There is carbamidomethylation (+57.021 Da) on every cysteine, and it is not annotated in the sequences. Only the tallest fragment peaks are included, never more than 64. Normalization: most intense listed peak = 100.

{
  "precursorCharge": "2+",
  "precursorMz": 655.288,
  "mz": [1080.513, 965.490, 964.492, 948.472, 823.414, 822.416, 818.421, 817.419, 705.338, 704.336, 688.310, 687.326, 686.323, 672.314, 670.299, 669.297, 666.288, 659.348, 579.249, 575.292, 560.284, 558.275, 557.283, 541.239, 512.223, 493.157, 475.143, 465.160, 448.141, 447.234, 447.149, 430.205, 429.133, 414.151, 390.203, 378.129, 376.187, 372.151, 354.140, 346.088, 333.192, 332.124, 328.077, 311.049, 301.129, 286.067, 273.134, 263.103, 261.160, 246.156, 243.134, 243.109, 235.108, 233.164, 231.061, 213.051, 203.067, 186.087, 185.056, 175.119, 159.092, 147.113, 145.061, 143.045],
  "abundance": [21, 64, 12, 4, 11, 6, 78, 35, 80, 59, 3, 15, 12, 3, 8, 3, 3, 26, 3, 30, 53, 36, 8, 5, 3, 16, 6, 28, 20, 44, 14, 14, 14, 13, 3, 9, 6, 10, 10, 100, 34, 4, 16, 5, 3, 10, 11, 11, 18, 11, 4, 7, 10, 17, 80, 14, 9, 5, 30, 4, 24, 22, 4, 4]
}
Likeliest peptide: DN[Deamidated]DFLEQNWK
Conf.: near certain, 99%
Not ruled out: none found
Mods: deamidation on N2 | Elemental formula: C58H80N14O21 | Calculated monoisotopic mass: 1308.5622 Da | From protein: 1-phosphatidylinositol-5-phosphate 4-kinase (ppk-2, Q9BL73) | Observed mass: 1308.561 Da
Ion assignments: 346.088 b3 | 231.061 b2 | 704.336 y5 | 447.234 y3 | 817.419 y6 | 333.192 y2 | 575.292 y4 | 465.160 a4 | 159.092 W immonium | 147.113 y1 | 261.160 int FL | 233.164 int FL-CO | 493.157 b4 | 328.077 b3-H2O | 430.205 y3-NH3 | 213.051 b2-H2O | 686.323 y5-H2O | 964.492 y7 | 263.103 int DF | 273.134 int NW-CO | 372.151 int EQN | 235.108 int DF-CO | 354.140 int EQN-H2O | 378.129 int N[Deamidated]DF | 203.067 a2 | 557.283 y4-H2O | 243.109 int QN | 475.143 b4-H2O | 376.187 int DFL | 243.134 int LE | 301.129 int NW | 390.203 int FLE

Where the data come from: Species of origin: Caenorhabditis elegans. Sample conditions: material: whole worm lysate, RNA bait pulldown; time: gravid adult; medium: NGM plates with E. coli HB101. Proteolytic enzyme: trypsin. Measured on Q Exactive. These are deconvoluted peaks, so an ion of higher charge, the precursor included, can appear at its 1+ m/z.